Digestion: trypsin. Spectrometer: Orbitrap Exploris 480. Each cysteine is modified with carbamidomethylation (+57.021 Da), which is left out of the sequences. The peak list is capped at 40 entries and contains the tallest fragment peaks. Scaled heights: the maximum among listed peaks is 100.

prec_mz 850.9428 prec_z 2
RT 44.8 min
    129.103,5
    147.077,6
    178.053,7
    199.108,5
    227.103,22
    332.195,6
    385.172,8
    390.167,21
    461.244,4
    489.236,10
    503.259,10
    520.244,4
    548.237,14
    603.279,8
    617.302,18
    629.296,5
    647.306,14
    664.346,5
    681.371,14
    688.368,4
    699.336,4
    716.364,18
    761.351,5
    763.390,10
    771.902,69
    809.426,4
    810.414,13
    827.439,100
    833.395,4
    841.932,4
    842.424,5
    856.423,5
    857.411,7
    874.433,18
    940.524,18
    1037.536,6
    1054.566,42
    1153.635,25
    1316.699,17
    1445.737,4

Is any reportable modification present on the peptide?
The answer is no.

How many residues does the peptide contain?
Number of residues: 16.

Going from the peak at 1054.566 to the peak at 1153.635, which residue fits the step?
The distance between the peaks is 99.069, which fits the residue mass of valine (V), 99.068.

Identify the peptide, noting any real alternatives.
ASPEYVNLPINGNGKQ
How sure: 99%
Could also be: none close

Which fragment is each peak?
* 147.08 = y1
* 199.11 = internal PE-CO
* 227.10 = internal PE
* 332.20 = y3
* 385.17 = b4
* 390.17 = internal PEY
* 489.24 = internal PEYV
* 503.26 = y5
* 520.24 = a5
* 548.24 = b5
* 603.28 = internal PEYVN
* 617.30 = y6
* 629.30 = b6-H2O
* 647.31 = b6
* 716.36 = internal PEYVNL
* 761.35 = b7
* 763.39 = y14-NH3++
* 771.90 = y14++
* 810.41 = y8-NH3
* 827.44 = y8
* 841.93 = precursor-H2O++
* 842.42 = precursor-NH3++
* 856.42 = b8-H2O
* 857.41 = b8-NH3
* 874.43 = b8
* 940.52 = y9
* 1037.54 = y10-NH3
* 1054.57 = y10
* 1153.64 = y11
* 1316.70 = y12
* 1445.74 = y13

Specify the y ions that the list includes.
y1, y3, y5, y6, y8, y9, y10, y11, y12, y13 and y14.